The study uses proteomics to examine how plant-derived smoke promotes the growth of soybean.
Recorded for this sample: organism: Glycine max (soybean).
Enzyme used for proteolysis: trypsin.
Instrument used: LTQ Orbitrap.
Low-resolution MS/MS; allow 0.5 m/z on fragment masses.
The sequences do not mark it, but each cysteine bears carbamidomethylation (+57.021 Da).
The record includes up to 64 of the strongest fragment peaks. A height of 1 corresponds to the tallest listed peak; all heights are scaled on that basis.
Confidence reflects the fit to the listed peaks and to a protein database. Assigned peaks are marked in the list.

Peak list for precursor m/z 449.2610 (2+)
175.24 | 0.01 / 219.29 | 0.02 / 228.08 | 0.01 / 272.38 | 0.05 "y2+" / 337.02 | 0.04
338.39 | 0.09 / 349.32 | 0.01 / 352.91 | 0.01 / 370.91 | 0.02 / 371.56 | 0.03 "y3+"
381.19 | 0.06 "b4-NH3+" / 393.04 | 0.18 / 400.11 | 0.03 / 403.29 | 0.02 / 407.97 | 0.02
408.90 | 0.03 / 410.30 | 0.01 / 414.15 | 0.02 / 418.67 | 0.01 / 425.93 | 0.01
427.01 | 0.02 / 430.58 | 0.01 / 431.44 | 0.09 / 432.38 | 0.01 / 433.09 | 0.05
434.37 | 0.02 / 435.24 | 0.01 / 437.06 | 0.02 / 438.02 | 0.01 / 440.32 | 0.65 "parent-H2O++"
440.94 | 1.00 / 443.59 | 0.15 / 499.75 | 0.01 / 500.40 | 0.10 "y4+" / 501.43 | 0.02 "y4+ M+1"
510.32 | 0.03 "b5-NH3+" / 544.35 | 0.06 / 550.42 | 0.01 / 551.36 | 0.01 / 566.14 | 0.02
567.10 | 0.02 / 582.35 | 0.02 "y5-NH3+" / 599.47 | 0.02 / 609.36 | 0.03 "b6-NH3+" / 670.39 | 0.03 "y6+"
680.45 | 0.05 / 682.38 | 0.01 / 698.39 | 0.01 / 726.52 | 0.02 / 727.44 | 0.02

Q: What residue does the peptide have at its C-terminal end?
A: Arginine [R].

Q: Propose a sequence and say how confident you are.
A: QVAVEVPR, 0.95

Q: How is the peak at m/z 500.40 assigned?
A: At m/z 500.40 the ion is y4+, which denotes the last 4 residues (EVPR), charge 1+.

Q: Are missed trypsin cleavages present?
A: Zero missed sites.

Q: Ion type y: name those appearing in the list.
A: y2, y3, y4 and y6.